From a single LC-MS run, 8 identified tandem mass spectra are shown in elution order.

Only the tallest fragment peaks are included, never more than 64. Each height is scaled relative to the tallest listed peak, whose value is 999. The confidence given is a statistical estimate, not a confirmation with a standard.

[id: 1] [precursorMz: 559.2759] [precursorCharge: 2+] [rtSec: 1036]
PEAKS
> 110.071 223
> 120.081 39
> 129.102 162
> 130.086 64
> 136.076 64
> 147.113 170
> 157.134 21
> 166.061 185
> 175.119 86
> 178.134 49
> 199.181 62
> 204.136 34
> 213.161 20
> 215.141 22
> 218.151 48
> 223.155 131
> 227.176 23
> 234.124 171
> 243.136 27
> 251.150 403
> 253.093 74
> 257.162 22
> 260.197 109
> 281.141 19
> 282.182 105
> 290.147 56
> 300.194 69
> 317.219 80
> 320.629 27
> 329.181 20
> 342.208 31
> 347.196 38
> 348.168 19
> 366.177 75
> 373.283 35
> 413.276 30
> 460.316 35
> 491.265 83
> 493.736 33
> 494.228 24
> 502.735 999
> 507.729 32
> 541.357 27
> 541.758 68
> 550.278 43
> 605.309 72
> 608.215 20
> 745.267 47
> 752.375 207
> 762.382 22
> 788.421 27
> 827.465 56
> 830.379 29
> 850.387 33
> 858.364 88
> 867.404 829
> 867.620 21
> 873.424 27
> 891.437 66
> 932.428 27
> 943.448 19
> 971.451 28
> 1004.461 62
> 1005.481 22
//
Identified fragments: y1 +K at 147.11, y2 +L at 260.20, y3 +G at 317.22, y4 +C[+71.0371] at 491.27, y5 +N at 605.31, y6 +F at 752.38, y7 +D at 867.40, y8 +H at 1004.46, y8++ at 502.74, b2 +LH at 251.15, b3 +D at 366.18, b7 at 858.36, y1-H2O at 129.10, y1-NH3 at 130.09, y3-NH3 at 300.19, b3-H2O at 348.17, a2 at 223.16, internal-HD at 253.09, H immonium at 110.07, F immonium at 120.08
Putative peptide: LHDFNC[+71.0371]GLK, 0.90
Observed mass: 1116.537 Da

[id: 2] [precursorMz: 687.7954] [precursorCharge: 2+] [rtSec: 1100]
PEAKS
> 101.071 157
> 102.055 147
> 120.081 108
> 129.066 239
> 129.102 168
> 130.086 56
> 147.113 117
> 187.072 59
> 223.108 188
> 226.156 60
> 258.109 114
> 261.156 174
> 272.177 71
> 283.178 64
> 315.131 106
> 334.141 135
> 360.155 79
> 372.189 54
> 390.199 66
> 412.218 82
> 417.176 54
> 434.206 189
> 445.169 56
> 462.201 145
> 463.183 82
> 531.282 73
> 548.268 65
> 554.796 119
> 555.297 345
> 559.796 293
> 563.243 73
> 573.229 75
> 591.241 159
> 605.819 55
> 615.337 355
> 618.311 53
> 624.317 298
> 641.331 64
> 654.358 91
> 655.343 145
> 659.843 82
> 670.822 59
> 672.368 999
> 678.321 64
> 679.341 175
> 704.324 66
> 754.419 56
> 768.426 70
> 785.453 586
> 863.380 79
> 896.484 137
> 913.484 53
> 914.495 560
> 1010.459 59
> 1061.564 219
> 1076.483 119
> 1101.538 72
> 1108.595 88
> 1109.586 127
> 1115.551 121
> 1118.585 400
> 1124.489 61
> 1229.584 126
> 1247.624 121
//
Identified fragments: y1 +K at 147.11, y5 at 548.27, y8 +DAE at 863.38, y9 +F at 1010.46, y10 +N at 1124.49, y1-H2O at 129.10, y1-NH3 at 130.09, a2 at 223.11, E immonium at 102.06, F immonium at 120.08
Putative peptide: SYNFDAEGNETK, 0.90
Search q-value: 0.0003 | Observed mass: 1373.576 Da
Apparently also in the isolation window: GAEGFEIGPKENK (2+), giving b2 at 129.07, b3 at 258.11, y2 at 261.16, b4 at 315.13, y3 at 390.20, b5 at 462.20, b6 at 591.24, y6 at 672.37, b7 at 704.32, y7 at 785.45, y8 at 914.50, y9 at 1061.56, y10 at 1118.59, b12 at 1229.58, y11 at 1247.62

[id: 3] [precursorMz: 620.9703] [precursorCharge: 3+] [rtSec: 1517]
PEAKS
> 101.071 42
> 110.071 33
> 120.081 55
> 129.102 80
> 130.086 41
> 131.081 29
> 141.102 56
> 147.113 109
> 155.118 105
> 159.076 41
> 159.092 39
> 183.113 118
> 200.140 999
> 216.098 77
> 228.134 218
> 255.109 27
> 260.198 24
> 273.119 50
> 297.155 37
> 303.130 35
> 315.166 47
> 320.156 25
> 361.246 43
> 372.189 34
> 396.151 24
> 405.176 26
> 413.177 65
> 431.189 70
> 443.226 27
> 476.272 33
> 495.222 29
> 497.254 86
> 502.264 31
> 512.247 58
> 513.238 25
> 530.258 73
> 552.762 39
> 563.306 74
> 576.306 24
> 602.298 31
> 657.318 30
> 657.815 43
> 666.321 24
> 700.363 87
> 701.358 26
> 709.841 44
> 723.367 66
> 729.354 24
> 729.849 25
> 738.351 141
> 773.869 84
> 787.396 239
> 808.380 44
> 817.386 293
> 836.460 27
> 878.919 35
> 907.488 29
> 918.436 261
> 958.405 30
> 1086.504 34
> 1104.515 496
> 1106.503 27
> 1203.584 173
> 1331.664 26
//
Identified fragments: y1 +K at 147.11, y2 +I at 260.20, y3 +T at 361.25, y4 +D at 476.27, y5 +S at 563.31, y6 +H at 700.36, y7 +S at 787.40, y8 +M at 918.44, y9 +W at 1104.52, y9++ at 552.76, y10 +V at 1203.58, y10++ at 602.30, y11++ +Q at 666.32, y12++ +S at 709.84, y13++ +G at 738.35, y14++ +A at 773.87, y15++ +S at 817.39, b2 +NI at 228.13, b3 +S at 315.17, b5 +AG at 443.23, b6 +S at 530.26, y1-H2O at 129.10, y1-NH3 at 130.09, y9-H2O at 1086.50, y11-H2O++ at 657.32, y11-NH3++ at 657.82, y13-H2O++ at 729.35, y15-H2O++ at 808.38, b3-H2O at 297.16, b6-H2O at 512.25, a2 at 200.14, a6 at 502.26, internal-SA-CO at 131.08, internal-SA at 159.08, internal-SQ at 216.10, internal-GSQ-H2O at 255.11, internal-GSQ at 273.12, internal-SAGS at 303.13, internal-GSQV at 372.19, Q immonium at 101.07, H immonium at 110.07, W immonium at 159.09, y13-H2O++ isotope at 729.85
Putative peptide: NISAGSQVWMSHSDTIK, 0.99
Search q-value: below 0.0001 | Observed mass: 1859.889 Da

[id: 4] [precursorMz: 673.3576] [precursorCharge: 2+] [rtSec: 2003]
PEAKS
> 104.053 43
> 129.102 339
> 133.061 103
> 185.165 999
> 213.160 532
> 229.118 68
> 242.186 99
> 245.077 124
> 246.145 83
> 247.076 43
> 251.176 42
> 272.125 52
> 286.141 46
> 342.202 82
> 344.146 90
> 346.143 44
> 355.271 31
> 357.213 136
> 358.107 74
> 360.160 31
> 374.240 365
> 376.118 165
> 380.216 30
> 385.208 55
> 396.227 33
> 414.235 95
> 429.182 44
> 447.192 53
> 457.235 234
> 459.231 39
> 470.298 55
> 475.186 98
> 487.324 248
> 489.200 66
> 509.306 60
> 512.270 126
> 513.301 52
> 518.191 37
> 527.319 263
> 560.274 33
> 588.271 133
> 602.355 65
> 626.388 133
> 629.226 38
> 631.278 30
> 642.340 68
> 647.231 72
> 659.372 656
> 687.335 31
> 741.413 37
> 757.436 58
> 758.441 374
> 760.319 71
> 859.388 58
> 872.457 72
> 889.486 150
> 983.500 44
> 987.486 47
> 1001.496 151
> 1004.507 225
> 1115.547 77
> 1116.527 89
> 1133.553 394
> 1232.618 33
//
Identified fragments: y1 +N at 133.06, y2 +L at 246.15, y3 +K at 374.24, y4 +I at 487.32, y5 +D at 602.36, y6 +G at 659.37, y7 +V at 758.44, y8 +M at 889.49, y9 +D at 1004.51, y10 +E at 1133.55, y11 +V at 1232.62, b2 +LV at 213.16, b3 +E at 342.20, b5 +DM at 588.27, b6 +V at 687.34, b8 +GD at 859.39, y2-NH3 at 229.12, y3-NH3 at 357.21, y4-NH3 at 470.30, y6-NH3 at 642.34, y7-NH3 at 741.41, y8-NH3 at 872.46, y9-NH3 at 987.49, y10-H2O at 1115.55, y10-NH3 at 1116.53, a2 at 185.17, a5 at 560.27, internal-IK at 242.19, internal-ED at 245.08, internal-DM at 247.08, internal-VGD at 272.13, internal-GDI at 286.14, internal-VED at 344.15, internal-DMV at 346.14, internal-IKL at 355.27, internal-EDM-H2O at 358.11, internal-EDM at 376.12, internal-VGDI at 385.21, internal-GDIK at 414.24, internal-VEDM at 475.19, M immonium at 104.05
Putative peptide: LVEDMVGDIKLN, 0.99
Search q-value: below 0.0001 | Observed mass: 1344.701 Da

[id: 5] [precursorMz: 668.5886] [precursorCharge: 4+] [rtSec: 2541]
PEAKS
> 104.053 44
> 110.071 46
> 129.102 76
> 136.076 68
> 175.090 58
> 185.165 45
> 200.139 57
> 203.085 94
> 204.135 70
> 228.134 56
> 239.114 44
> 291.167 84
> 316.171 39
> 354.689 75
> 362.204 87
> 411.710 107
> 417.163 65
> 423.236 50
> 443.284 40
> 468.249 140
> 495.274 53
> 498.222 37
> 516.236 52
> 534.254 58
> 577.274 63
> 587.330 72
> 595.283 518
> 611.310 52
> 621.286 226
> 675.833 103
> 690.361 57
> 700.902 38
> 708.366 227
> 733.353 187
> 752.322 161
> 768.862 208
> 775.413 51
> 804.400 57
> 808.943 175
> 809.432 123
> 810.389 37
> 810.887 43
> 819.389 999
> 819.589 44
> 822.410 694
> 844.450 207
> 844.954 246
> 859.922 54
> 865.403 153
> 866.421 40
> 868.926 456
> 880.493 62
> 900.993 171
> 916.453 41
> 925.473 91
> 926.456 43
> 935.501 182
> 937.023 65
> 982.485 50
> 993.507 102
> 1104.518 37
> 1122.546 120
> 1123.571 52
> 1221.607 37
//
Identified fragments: y2 +GK at 204.14, y3 +S at 291.17, y4 +A at 362.20, y6 +GD at 534.25, y7 +S at 621.29, y8 +M at 752.32, y9 +L at 865.40, y10 +K at 993.51, y11 +E at 1122.55, y12 +V at 1221.61, y12++ at 611.31, y13++ +E at 675.83, y14++ +D at 733.35, y15++ +A at 768.86, y16++ +T at 819.39, y17++ +V at 868.93, y18++ +L at 925.47, y19++ +N at 982.49, b2 +HT at 239.11, b4 +IA at 423.24, b6 +GD at 595.28, b7 +I at 708.37, b7++ at 354.69, b8 +N at 822.41, b8++ at 411.71, b9 +L at 935.50, b9++ at 468.25, y1-H2O at 129.10, y6-H2O at 516.24, y16-H2O++ at 810.39, y16-NH3++ at 810.89, y17-H2O++ at 859.92, y18-H2O++ at 916.45, b6-H2O at 577.27, b7-H2O at 690.36, b8-H2O at 804.40, internal-IN-CO at 200.14, internal-IN at 228.13, internal-TADE at 417.16, M immonium at 104.05, H immonium at 110.07
Putative peptide: HTIAGDINLVTADEVEKLMSGDASGK, 0.99
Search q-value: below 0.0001 | Observed mass: 2670.325 Da

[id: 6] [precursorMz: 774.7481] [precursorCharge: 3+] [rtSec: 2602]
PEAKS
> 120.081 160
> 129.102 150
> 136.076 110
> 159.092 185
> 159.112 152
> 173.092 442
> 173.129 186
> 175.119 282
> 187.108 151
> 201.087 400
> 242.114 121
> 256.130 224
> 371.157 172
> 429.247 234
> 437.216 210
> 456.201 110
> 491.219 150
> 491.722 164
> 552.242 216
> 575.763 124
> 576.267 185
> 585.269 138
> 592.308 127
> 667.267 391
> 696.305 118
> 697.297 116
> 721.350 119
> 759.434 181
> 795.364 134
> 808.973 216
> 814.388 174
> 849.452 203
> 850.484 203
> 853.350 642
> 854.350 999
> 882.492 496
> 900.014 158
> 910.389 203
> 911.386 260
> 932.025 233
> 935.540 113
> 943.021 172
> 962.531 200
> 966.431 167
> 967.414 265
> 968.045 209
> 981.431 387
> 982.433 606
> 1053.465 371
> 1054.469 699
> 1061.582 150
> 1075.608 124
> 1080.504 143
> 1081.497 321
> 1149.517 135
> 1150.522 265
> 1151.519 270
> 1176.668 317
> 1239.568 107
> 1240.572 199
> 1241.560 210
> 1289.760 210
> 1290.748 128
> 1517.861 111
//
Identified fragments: y4 at 429.25, y5 +Y at 592.31, y6 +E at 721.35, y7 +K at 849.45, y8 +L at 962.53, y9 +I at 1075.61, y10 +T at 1176.67, y11 +I at 1289.76, y13 +DI at 1517.86, y13++ at 759.43, y14++ +V at 808.97, y15++ +M[Oxidation] at 882.49, y16++ +V at 932.03, y19++ +STA at 1061.58, b2 +AE at 201.09, y1-H2O at 129.10, y15-CH4SO++ at 850.48, b4-H2O at 371.16, a2 at 173.09, Y immonium at 136.08
Putative peptide: AESTAVM[Oxidation]VDIITILKEYPNAK, 0.99
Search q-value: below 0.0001 | Observed mass: 2321.222 Da

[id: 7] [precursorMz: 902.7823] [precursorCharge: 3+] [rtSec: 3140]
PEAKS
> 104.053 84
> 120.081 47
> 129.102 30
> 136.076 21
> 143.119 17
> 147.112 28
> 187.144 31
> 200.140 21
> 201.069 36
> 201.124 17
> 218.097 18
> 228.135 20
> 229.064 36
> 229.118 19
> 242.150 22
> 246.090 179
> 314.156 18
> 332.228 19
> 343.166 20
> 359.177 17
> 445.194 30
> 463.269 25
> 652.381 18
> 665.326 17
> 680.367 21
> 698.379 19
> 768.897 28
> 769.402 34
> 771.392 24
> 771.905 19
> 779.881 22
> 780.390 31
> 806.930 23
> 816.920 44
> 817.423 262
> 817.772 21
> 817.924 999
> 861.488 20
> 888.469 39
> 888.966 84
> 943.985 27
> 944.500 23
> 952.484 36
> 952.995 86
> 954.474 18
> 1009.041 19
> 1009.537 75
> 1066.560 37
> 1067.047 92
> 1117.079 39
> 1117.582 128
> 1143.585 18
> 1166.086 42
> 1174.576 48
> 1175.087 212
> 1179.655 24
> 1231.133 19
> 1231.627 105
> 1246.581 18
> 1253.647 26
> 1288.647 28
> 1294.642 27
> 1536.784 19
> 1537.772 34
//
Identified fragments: y1 +K at 147.11, y3 +GK at 332.23, y4 +M at 463.27, y14++ at 806.93, y15++ +Y at 888.47, y16++ +Q at 952.48, y17++ +L at 1009.04, y18++ +D at 1066.56, y19++ +T at 1117.08, y20++ +D at 1174.58, y21++ +I at 1231.13, b2 +MN at 246.09, b3 +I at 359.18, y1-H2O at 129.10, y16-NH3++ at 943.99, y20-NH3++ at 1166.09, b2-NH3 at 229.06, a2 at 218.10, internal-IDTD at 445.19, M immonium at 104.05, F immonium at 120.08, Y immonium at 136.08
Putative peptide: MNIDTDLQYAFLEGVRDYVMGKK, 0.99
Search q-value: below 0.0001 | Observed mass: 2705.325 Da

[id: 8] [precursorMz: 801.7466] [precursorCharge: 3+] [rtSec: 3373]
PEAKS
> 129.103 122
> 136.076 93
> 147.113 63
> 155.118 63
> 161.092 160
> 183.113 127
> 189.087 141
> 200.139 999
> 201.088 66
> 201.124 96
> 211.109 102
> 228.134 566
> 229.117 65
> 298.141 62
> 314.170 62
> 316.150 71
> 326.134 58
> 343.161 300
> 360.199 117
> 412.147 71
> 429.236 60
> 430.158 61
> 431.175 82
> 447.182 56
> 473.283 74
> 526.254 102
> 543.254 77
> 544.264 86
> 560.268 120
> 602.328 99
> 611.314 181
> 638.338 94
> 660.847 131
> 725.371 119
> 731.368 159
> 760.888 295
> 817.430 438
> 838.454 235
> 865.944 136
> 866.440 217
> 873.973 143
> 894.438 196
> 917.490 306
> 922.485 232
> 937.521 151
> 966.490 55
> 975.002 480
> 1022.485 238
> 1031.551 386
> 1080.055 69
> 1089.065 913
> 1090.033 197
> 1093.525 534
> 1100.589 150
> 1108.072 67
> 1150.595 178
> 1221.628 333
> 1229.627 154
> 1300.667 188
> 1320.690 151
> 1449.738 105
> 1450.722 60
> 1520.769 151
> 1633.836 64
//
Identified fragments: y1 +K at 147.11, y5 at 638.34, y7 +SL at 838.45, y8 +V at 937.52, y9 +Y at 1100.59, y10 +E at 1229.63, y11 +A at 1300.67, y15++ at 865.94, y16++ +I at 922.49, y20++ at 1108.07, b2 +TS at 189.09, b5 +GSN at 447.18, b6 +I at 560.27, y1-H2O at 129.10, b5-NH3 at 430.16, a2 at 161.09, Y immonium at 136.08, y15++ isotope at 866.44
Putative peptide: TSGSNIISETLAEYVSLMTMKK, 0.98
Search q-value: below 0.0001 | Observed mass: 2402.218 Da

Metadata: The study's record names Cellulophaga lytica and Pseudosulfitobacter pseudonitzschiae. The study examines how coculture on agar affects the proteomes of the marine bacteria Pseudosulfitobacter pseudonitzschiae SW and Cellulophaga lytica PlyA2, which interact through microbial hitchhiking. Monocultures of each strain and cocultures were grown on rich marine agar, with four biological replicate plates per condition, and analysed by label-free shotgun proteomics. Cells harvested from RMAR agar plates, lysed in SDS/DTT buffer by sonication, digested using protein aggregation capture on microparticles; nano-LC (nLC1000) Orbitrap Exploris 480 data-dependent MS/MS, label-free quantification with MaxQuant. Sample details: material: cells from agar colonies; medium: RMAR agar (1.2% agar). enzyme=trypsin. The peptide ions were fragmented by HCD; the mass spectrometer was Orbitrap Exploris 480.